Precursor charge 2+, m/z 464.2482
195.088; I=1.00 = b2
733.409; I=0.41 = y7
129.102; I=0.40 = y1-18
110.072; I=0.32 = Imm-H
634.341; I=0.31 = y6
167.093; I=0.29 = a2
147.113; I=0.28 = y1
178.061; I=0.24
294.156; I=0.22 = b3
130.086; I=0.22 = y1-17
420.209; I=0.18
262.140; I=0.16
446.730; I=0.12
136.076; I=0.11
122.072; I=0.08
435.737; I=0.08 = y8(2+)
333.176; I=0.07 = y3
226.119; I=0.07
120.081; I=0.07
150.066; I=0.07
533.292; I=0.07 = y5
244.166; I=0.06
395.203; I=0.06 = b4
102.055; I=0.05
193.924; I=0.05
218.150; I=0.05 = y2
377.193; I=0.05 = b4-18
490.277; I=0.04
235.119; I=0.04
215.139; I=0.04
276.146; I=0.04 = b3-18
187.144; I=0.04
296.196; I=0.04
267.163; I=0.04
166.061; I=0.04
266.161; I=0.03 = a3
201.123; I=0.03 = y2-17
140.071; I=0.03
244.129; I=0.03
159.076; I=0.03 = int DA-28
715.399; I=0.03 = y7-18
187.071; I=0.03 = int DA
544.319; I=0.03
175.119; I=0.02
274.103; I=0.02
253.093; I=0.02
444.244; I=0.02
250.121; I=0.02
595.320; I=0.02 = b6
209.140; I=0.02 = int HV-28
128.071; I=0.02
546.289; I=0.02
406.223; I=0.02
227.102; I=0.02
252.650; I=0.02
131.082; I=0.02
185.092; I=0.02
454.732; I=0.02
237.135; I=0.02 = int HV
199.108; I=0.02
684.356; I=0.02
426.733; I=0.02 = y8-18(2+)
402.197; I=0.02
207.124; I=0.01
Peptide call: GHVTSLDAK
Estimated confidence: very weak, 35%
Not ruled out: HGVTSLDAK (very weak, 30%); HGVTLSDAK (very weak, 10%)
The order of two neighbouring residues is in doubt.

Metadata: Sample organism: Homo sapiens. Experimental condition: material: blood plasma; clinical group: obesity; extract: undepleted plasma digest. Fragmentation used: HCD.